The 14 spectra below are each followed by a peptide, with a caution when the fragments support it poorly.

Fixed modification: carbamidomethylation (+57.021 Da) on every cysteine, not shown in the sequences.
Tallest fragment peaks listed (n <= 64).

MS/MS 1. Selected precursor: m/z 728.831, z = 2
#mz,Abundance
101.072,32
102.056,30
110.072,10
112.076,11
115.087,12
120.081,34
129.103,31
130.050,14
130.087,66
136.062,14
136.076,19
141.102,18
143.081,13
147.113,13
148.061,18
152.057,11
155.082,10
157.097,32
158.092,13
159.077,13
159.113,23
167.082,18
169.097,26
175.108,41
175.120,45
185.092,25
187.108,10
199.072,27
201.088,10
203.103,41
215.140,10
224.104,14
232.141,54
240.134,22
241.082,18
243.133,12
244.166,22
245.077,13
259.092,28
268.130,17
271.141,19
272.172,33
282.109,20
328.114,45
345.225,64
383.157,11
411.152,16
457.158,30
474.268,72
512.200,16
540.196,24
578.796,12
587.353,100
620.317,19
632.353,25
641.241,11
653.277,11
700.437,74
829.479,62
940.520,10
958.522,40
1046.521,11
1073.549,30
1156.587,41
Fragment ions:
175.12	y1 +R
232.14	y2 +G
345.23	y3 +L
474.27	y4 +E
587.35	y5 +I
700.44	y6 +I
829.48	y7 +E
958.52	y8 +E
1073.55	y9 +D
203.10	b2 +TT
158.09	y1-NH3
940.52	y8-H2O
1156.59	y10-H3PO4
578.80	y10-H3PO4²⁺
185.09	b2-H2O
175.11	a2
215.14	internal EI-CO
241.08	internal EE-H2O
243.13	internal EI
245.08	internal DE
259.09	internal EE
102.06	immonium E
Candidate: TTT(ph)DEEIIELGR (secure)
Mods: phosphorylation on T3
Elemental formula: C57H98N15O27P
Organism: Neurospora crassa
Observed mass: 1455.647 Da
Stretches of unproven order: none

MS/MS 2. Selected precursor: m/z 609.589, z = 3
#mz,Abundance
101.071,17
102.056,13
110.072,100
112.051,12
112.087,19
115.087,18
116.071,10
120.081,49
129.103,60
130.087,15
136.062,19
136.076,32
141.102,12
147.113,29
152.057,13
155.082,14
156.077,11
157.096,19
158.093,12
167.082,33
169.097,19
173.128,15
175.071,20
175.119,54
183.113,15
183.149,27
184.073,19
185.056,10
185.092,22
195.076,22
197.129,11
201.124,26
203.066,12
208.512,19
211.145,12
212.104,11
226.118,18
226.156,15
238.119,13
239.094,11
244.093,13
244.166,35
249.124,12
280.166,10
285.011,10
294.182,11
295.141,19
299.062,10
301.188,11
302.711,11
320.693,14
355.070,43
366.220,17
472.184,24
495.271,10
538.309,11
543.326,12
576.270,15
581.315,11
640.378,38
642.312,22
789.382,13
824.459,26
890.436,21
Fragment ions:
175.12	y1 +R
642.31	y5
789.38	y6 +F
890.44	y7 +T
203.07	b2 +DS
158.09	y1-NH3
185.06	b2-H2O
175.07	a2
101.07	immonium Q
110.07	immonium H
112.09	immonium R-NH3
120.08	immonium F
Candidate: DSDQVS(ph)PQTFGHLCR (probable)
Mods: phosphorylation on S6
Elemental formula: C72H112N23O29PS
Organism: Neurospora crassa
Observed mass: 1825.745 Da
Stretches of unproven order: D1-S2, D3-Q8, G11-C14

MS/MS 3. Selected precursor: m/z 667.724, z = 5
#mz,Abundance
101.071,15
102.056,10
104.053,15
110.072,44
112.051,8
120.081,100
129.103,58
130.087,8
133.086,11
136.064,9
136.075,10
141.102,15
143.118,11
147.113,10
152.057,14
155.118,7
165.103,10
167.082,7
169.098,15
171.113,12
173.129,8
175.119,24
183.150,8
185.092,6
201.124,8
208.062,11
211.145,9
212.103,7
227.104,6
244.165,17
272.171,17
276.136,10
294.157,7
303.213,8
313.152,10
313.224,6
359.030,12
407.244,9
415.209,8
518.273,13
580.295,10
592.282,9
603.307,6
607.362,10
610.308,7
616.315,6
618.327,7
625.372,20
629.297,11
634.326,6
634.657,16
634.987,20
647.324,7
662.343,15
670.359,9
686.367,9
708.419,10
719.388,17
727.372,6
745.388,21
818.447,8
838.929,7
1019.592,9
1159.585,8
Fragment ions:
147.11	y1 +K
303.21	y2 +R
745.39	y6
313.22	b3 +KLA
625.37	b6 +PNT
1019.59	b10
129.10	y1-H2O
130.09	y1-NH3
727.37	y6-H2O
1159.59	y10-H3PO4
580.30	y10-H3PO4²⁺
607.36	b6-H2O
313.15	internal PNT
670.36	internal PPSLFQ
101.07	immonium Q
102.06	immonium E
110.07	immonium H
120.08	immonium F
Candidate: KLAPNTPPSLFQPAPSHIT(ph)PPHT(ph)PTEDRK (favoured); or KLAPNTPPSLFQPAPS(ph)HITPPHT(ph)PTEDRK (outside chance)
Positional isomers that this scan does not fully resolve.
Organism: Neurospora crassa
Observed mass: 3333.584 Da

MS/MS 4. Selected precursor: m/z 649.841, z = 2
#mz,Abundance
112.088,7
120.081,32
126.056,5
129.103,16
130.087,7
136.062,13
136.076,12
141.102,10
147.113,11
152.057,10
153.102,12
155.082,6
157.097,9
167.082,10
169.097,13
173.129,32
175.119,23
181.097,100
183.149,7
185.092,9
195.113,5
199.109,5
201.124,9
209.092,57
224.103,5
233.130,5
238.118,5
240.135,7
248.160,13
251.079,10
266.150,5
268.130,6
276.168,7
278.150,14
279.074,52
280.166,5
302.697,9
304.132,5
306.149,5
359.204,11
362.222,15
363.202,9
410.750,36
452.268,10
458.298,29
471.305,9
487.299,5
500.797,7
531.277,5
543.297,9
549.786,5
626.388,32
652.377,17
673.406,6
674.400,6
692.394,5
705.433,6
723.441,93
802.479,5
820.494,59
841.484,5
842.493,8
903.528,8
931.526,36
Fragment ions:
147.11	y1 +K
248.16	y2 +T
458.30	y4 +PL
626.39	y6 +PA
723.44	y7 +P
362.22	y7²⁺
820.49	y8 +P
410.75	y8²⁺
549.79	y10²⁺ +PT(ph)
201.12	b2 +SL
129.10	y1-H2O
130.09	y1-NH3
705.43	y7-H2O
802.48	y8-H2O
903.53	y9-H3PO4
452.27	y9-H3PO4²⁺
500.80	y10-H3PO4²⁺
280.17	b3-H2O
173.13	a2
266.15	internal PPA
363.20	internal PPPA
Candidate: SLPT(ph)PPPAPLTK (secure)
Mods: phosphorylation on T4
Elemental formula: C57H96N13O19P
Organism: Neurospora crassa
Observed mass: 1297.667 Da
Stretches of unproven order: S1-L2, P3-T4, P7-A8, P9-L10

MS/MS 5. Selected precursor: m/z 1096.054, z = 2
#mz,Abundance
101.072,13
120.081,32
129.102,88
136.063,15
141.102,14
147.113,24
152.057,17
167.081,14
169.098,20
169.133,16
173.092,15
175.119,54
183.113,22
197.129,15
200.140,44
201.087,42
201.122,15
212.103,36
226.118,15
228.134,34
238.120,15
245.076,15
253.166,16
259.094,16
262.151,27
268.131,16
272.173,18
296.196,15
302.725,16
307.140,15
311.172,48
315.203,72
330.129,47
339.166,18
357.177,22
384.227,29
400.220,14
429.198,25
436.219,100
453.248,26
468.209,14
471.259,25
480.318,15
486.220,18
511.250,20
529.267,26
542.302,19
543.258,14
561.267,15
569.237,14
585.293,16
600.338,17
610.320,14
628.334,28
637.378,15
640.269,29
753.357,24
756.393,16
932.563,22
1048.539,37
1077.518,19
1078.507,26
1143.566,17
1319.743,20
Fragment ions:
147.11	y1 +K
315.20	y3 +PA
569.24	y5 +SS(ph)
640.27	y6 +A
753.36	y7 +L
1048.54	y10 +PVV
200.14	b2 +AK
400.22	b4 +AE
529.27	b5 +E
628.33	b6 +V
756.39	b7 +Q
1143.57	b12
129.10	y1-H2O
201.12	y2-NH3
384.23	y4-H3PO4
471.26	y5-H3PO4
542.30	y6-H3PO4
183.11	b2-NH3
253.17	b3-H2O
511.25	b5-H2O
610.32	b6-H2O
600.34	a6
296.20	internal PVV
330.13	internal AEE
339.17	internal EVQ-H2O
357.18	internal EVQ
429.20	internal AEEV
480.32	internal PVVLA
486.22	internal EEVQ
101.07	immonium Q
Candidate: AKAEEVQGSATAPVVLASS(ph)PAK (probable)
Mods: phosphorylation on S19
Elemental formula: C91H156N25O35P
Organism: Neurospora crassa
Observed mass: 2190.093 Da
Stretches of unproven order: A1-K2, A3-E4, G8-A12, P13-V15, S18-S19, P20-A21

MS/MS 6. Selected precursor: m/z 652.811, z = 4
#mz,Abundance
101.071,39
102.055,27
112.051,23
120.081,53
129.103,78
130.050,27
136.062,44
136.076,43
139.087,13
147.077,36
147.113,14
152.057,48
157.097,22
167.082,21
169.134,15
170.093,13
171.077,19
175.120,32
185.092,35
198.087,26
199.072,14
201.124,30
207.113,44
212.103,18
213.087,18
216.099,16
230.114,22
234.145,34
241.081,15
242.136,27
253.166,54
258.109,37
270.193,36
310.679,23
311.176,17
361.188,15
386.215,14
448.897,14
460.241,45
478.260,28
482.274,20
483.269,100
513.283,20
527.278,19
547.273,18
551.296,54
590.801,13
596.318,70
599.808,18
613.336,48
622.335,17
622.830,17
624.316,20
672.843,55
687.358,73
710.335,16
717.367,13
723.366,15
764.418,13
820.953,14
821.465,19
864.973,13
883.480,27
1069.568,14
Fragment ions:
147.08	y1 +Q
624.32	y11²⁺
672.84	y12²⁺ +P
448.90	y12³⁺
723.37	y13²⁺ +T
270.19	b2 +IR
482.27	b4 +PD
130.05	y1-NH3
258.11	y2-H2O
253.17	b2-NH3
175.12	b3-H2O²⁺
551.30	b5-H3PO4
101.07	immonium Q
102.06	immonium E
Candidate: IRPDS(ph)PSTTQTPSSTRPVSEKEQ (favoured)
Observed mass: 2607.215 Da

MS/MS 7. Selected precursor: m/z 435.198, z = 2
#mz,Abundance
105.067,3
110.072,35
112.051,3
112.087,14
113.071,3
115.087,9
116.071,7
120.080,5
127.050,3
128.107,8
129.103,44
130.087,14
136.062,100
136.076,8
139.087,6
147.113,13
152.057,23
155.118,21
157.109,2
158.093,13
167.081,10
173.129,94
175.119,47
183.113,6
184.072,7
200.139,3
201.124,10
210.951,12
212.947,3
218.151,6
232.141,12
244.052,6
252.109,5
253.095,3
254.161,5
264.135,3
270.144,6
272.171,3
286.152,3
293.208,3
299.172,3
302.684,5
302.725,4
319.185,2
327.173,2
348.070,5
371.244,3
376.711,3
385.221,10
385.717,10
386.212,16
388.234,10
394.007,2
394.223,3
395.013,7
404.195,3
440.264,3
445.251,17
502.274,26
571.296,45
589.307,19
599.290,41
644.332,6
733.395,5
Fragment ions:
175.12	y1 +R
388.23	y4 +GGV
445.25	y5 +G
502.27	y6 +G
201.12	b2 +SI
157.11	y1-H2O
158.09	y1-NH3
571.30	y7-H3PO4
286.15	y7-H3PO4²⁺
183.11	b2-H2O
270.14	b3-H3PO4
173.13	a2
386.21	p-H3PO4²⁺
112.09	immonium R-NH3
Candidate: SIS(ph)GGGGVR (favoured); or S(ph)ISGGGGVR (outside chance)
Positional isomers that this scan does not fully resolve.
Organism: Neurospora crassa
Observed mass: 868.381 Da

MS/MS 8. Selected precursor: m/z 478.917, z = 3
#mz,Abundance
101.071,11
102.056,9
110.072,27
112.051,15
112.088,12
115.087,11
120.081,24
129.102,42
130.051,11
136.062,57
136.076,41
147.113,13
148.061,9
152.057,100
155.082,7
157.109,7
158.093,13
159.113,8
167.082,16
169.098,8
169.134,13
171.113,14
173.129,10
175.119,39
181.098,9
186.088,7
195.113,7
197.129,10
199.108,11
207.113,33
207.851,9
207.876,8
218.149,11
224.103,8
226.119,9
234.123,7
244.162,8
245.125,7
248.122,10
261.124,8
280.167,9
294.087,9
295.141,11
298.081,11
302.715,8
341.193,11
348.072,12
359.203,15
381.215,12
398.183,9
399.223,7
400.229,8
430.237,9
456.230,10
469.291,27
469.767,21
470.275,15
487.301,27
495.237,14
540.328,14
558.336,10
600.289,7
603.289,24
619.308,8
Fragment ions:
147.11	y1 +K
487.30	y4 +PSR
558.34	y5 +A
199.11	b2 +TP
399.22	b4 +VT
129.10	y1-H2O
469.29	y4-H2O
470.28	y4-NH3
540.33	y5-H2O
181.10	b2-H2O
280.17	b3-H2O
381.22	b4-H2O
171.11	a2
112.09	immonium R-NH3
Candidate: TPVTPTS(ph)IAPSRK (uncertain); or TPVTPT(ph)SIAPSRK (outside chance); or T(ph)PVTPTSIAPSRK (outside chance); or TPVT(ph)PTSIAPSRK (outside chance)
Positional isomers that this scan does not fully resolve.
Organism: Neurospora crassa
Observed mass: 1433.729 Da

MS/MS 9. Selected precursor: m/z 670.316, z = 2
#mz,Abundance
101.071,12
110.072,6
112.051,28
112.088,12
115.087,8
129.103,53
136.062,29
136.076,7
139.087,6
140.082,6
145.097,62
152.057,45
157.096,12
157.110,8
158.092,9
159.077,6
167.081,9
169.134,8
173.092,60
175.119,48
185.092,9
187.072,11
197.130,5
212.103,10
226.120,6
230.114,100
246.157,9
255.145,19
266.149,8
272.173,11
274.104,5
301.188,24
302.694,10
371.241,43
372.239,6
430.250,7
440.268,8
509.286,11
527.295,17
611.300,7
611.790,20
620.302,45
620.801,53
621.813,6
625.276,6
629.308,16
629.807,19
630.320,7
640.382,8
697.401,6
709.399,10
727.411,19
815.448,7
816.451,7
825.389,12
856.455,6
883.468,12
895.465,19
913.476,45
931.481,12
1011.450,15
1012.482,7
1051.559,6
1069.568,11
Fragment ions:
175.12	y1 +R
371.24	y3 +PV
625.28	y5 +SS(ph)
825.39	y7 +SL
1011.45	y9 +GE
173.09	b2 +TA
230.11	b3 +G
157.11	y1-H2O
158.09	y1-NH3
440.27	y4-H3PO4
527.30	y5-H3PO4
640.38	y6-H3PO4
727.41	y7-H3PO4
856.46	y8-H3PO4
913.48	y9-H3PO4
1069.57	y11-H3PO4
212.10	b3-H2O
145.10	a2
129.10	internal GV-CO
157.10	internal GV
159.08	internal GE-CO
169.13	internal PV-CO
187.07	internal GE
197.13	internal PV
274.10	internal GES
112.09	immonium R-NH3
Candidate: TAGVGESLSS(ph)PVR (probable); or TAGVGESLS(ph)SPVR (outside chance)
Positional isomers that this scan does not fully resolve.
Mods: phosphorylation on S10
Elemental formula: C52H91N16O23P
Organism: Neurospora crassa
Observed mass: 1338.617 Da
Stretches of unproven order: T1-A2, G5-E6, S7-L8, S9-S10, P11-V12

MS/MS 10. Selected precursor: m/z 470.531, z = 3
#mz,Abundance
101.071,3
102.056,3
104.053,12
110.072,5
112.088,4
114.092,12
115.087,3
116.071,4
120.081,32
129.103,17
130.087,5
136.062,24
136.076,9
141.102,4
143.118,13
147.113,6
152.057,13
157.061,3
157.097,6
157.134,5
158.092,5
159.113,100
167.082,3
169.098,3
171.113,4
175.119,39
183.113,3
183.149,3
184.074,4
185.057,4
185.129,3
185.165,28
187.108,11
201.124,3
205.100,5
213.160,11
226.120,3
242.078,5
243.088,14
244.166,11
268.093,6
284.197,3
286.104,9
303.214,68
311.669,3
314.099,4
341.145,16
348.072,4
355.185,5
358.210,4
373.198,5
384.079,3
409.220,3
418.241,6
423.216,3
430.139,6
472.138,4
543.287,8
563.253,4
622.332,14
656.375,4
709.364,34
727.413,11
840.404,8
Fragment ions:
175.12	y1 +R
303.21	y2 +K
418.24	y3 +D
622.33	y5 +GF
311.67	y5²⁺
709.36	y6 +S
355.19	y6²⁺
840.40	y7 +M
187.11	b2 +SV
158.09	y1-NH3
563.25	y10-H3PO4²⁺
169.10	b2-H2O
159.11	a2
384.08	internal S(ph)DT
104.05	immonium M
112.09	immonium R-NH3
120.08	immonium F
Candidate: SVS(ph)DTMSGFDKR (probable); or SVSDT(ph)MSGFDKR (outside chance)
Positional isomers that this scan does not fully resolve.
Mods: phosphorylation on S3
Elemental formula: C54H89N16O24PS
Organism: Neurospora crassa
Observed mass: 1408.571 Da
Stretches of unproven order: S1-V2, S3-T5, G8-F9

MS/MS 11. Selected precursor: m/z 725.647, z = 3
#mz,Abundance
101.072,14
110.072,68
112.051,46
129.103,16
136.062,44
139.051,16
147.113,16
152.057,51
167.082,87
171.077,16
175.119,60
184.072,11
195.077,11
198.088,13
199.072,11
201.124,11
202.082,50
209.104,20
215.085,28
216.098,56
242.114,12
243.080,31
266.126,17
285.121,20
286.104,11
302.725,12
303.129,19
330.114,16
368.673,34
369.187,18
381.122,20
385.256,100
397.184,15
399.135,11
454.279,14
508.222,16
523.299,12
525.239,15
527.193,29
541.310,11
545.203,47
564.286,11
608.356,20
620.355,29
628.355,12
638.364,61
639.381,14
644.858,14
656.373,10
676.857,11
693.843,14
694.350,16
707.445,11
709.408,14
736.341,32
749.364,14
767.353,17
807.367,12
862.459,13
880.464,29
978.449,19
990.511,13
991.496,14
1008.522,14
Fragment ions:
175.12	y1 +R
385.26	y3 +PL
736.34	y6 +PSS(ph)
368.67	y6²⁺
978.45	y9 +GNA
243.08	b2 +(pyro)-QM
330.11	b3 +S
545.20	b5 +NT
454.28	y4-H3PO4
541.31	y5-H3PO4
638.36	y6-H3PO4
880.46	y9-H3PO4
1008.52	y10-H3PO4
527.19	b5-H2O
215.09	a2
184.07	internal SN-H2O
198.09	internal NT-H2O
202.08	internal SN
209.10	internal AH
216.10	internal NT
266.13	internal HQ
285.12	internal SNT-H2O
303.13	internal SNT
397.18	internal STAH
101.07	immonium Q
110.07	immonium H
Candidate: (pyro)-QMSNTQSTAHQGNAPSS(ph)PLR (probable)
Mods: cyclisation to pyroglutamate on the N-terminus and phosphorylation on S17
Elemental formula: C84H136N29O35PS
Organism: Neurospora crassa
Observed mass: 2173.919 Da
Stretches of unproven order: Q1-M2, N4-T5, Q6-Q11, G12-A14, P15-S17, P18-L19

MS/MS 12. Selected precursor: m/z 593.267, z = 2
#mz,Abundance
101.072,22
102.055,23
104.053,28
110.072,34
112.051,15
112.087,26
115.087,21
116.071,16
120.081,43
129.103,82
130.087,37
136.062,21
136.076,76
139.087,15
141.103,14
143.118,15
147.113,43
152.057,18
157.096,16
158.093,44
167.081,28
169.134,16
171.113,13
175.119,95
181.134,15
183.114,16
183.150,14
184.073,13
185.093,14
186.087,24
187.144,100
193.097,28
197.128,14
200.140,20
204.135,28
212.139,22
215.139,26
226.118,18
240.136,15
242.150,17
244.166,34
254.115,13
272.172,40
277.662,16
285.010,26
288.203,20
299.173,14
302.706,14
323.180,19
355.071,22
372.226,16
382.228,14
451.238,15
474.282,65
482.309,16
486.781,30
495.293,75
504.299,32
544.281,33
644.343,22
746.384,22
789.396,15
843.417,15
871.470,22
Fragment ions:
147.11	y1 +K
204.14	y2 +G
186.09	b2 +NA
299.17	b3 +L
129.10	y1-H2O
130.09	y1-NH3
789.40	y9-H3PO4
158.09	a2
544.28	p-H3PO4²⁺
104.05	immonium M
Candidate: NALT(ph)GLSMGGGK (favoured); or NALTGLS(ph)MGGGK (outside chance)
Positional isomers that this scan does not fully resolve.
Organism: Neurospora crassa
Observed mass: 1184.519 Da

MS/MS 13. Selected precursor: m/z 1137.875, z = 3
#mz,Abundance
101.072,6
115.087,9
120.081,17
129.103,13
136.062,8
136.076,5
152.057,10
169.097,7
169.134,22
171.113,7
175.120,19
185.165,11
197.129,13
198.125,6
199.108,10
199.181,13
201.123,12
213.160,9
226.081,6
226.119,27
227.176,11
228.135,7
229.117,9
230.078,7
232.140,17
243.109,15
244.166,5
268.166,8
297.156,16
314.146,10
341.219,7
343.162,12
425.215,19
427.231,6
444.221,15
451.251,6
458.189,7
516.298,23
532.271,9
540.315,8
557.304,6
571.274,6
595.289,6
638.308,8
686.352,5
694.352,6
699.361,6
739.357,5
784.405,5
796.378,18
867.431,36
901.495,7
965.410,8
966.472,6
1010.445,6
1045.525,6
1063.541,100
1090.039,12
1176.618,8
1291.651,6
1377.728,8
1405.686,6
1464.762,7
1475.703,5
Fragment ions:
175.12	y1 +R
638.31	y6
739.36	y7 +T
796.38	y8 +G
867.43	y9 +A
966.47	y10 +V
1063.54	y11 +P
532.27	y11²⁺
1176.62	y12 +I
1291.65	y13 +D
1405.69	y14 +N
227.18	b2 +II
341.22	b3 +N
540.32	b5 +QA
425.22	y9-H2O²⁺
1045.53	y11-H2O
694.35	y14-H2O²⁺
199.18	a2
228.14	internal VAG
268.17	internal PVA
314.15	internal NQA
343.16	internal DIN
427.23	internal INQA
458.19	internal DIND
101.07	immonium Q
Candidate: IINQAAEAEVKS(ph)DSEIDINDIPVAGTSTTSSR (uncertain); or IINQAAEAEVKSDS(ph)EIDINDIPVAGTSTTSSR (uncertain)
Positional isomers that this scan does not fully resolve.
Organism: Neurospora crassa
Observed mass: 3410.603 Da

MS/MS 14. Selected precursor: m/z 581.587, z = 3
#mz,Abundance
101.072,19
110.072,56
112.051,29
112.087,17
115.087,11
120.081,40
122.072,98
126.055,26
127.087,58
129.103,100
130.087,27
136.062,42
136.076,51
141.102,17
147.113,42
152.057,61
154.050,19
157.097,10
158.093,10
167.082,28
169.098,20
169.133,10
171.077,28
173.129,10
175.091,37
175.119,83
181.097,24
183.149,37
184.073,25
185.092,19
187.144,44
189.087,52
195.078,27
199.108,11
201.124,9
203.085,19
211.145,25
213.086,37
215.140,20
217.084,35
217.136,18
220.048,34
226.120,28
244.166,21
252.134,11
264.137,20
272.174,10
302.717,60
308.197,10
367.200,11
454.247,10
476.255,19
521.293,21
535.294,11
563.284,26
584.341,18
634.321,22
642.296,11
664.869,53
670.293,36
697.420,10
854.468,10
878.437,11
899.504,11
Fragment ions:
147.11	y1 +K
476.26	y5
563.28	y6 +S
634.32	y7 +A
878.44	y9 +PF
129.10	y1-H2O
130.09	y1-NH3
670.29	b6-H3PO4
112.09	immonium R-NH3
120.08	immonium F
Candidate: SRNNS(ph)EPPFASGANSK (favoured); or S(ph)RNNSEPPFASGANSK (outside chance)
Positional isomers that this scan does not fully resolve.
Organism: Neurospora crassa
Observed mass: 1741.739 Da

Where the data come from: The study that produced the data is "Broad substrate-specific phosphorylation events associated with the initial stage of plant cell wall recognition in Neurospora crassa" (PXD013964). Species of origin: Neurospora crassa. Digestion protease: trypsin. MS/MS acquired on Q Exactive.